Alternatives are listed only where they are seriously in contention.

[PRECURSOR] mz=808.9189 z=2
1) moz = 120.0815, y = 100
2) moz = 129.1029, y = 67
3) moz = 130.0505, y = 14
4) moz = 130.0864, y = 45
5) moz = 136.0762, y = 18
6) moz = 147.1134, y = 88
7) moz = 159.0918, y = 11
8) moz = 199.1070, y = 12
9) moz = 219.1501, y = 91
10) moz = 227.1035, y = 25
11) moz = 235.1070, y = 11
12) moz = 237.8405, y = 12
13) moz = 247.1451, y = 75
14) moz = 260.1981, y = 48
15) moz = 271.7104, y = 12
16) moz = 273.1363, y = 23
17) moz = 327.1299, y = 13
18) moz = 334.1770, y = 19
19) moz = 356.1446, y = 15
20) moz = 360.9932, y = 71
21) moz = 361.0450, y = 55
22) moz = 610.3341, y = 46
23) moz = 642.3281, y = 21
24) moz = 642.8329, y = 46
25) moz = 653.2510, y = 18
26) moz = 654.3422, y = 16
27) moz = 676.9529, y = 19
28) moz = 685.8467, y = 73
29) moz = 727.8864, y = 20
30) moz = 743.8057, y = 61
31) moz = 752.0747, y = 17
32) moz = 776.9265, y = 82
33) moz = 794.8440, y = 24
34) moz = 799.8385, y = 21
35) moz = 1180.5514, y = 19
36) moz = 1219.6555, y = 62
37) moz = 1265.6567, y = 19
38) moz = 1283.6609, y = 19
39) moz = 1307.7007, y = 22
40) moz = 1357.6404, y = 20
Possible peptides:
1) VFSPEEISSM(ox)VLLK and a sodium ion in place of a proton (+21.982 Da), position not fixed by the fragments	40%
Precursor neutral mass: 1615.823 Da
Ions assigned:
1) moz = 120.0815, y = 100, id = imm F
2) moz = 129.1029, y = 67, id = y1-18
3) moz = 130.0505, y = 14, id = ?
4) moz = 130.0864, y = 45, id = y1-17
5) moz = 136.0762, y = 18, id = ?
6) moz = 147.1134, y = 88, id = y1
7) moz = 159.0918, y = 11, id = ?
8) moz = 199.1070, y = 12, id = ?
9) moz = 219.1501, y = 91, id = a2
10) moz = 227.1035, y = 25, id = ?
11) moz = 235.1070, y = 11, id = int(FS)
12) moz = 237.8405, y = 12, id = ?
13) moz = 247.1451, y = 75, id = b2
14) moz = 260.1981, y = 48, id = y2
15) moz = 271.7104, y = 12, id = ?
16) moz = 273.1363, y = 23, id = ?
17) moz = 327.1299, y = 13, id = ?
18) moz = 334.1770, y = 19, id = b3
19) moz = 356.1446, y = 15, id = ?
20) moz = 360.9932, y = 71, id = ?
21) moz = 361.0450, y = 55, id = ?
22) moz = 610.3341, y = 46, id = y11-64(2+)
23) moz = 642.3281, y = 21, id = y11(2+)
24) moz = 642.8329, y = 46, id = ?
25) moz = 653.2510, y = 18, id = ?
26) moz = 654.3422, y = 16, id = ?
27) moz = 676.9529, y = 19, id = ?
28) moz = 685.8467, y = 73, id = y12(2+)
29) moz = 727.8864, y = 20, id = ?
30) moz = 743.8057, y = 61, id = ?
31) moz = 752.0747, y = 17, id = ?
32) moz = 776.9265, y = 82, id = ?
33) moz = 794.8440, y = 24, id = ?
34) moz = 799.8385, y = 21, id = ?
35) moz = 1180.5514, y = 19, id = b11-64
36) moz = 1219.6555, y = 62, id = y11-64
37) moz = 1265.6567, y = 19, id = y11-18
38) moz = 1283.6609, y = 19, id = y11
39) moz = 1307.7007, y = 22, id = ?
40) moz = 1357.6404, y = 20, id = b12

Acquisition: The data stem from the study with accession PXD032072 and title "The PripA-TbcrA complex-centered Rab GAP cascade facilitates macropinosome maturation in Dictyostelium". This sample is of Dictyostelium discoideum origin. The proteins had been digested by trypsin. Note that the data were acquired on Q Exactive with HCD fragmentation.